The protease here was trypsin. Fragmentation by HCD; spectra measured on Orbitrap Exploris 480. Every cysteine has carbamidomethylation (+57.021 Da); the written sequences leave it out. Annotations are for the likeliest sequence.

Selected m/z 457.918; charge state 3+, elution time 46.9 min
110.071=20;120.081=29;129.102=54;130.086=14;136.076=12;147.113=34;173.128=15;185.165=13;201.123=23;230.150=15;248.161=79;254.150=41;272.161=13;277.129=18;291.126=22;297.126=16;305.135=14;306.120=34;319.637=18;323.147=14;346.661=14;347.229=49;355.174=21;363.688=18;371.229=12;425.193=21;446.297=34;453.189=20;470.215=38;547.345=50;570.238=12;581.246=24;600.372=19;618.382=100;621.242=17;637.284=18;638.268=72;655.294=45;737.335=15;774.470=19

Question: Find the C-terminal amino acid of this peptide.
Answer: It is lysine (K).

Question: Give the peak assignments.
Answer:
618.382	y6
248.161	y2
638.268	b6-NH3
129.102	y1-H2O
547.345	y5
347.229	y3
655.294	b6
254.150	int. VAT-H2O
470.215	b4
446.297	y4
306.120	b3-NH3
147.113	y1
120.081	Imm-F
581.246	b5-NH3
201.123	int. TV
291.126	b5-NH3 2+
453.189	b4-NH3
110.071	Imm-H
600.372	y6-H2O
774.470	y8
319.637	b6-NH3 2+
637.284	b6-H2O
737.335	b7-NH3
173.128	int. TV-CO
230.150	y2-H2O
323.147	b3
130.086	y1-NH3
305.135	b3-H2O
272.161	int. VAT
371.229	int. VATV

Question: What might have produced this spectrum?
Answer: QGHFQGVATVVTK
Chance of being right: 99%
Next best: none in contention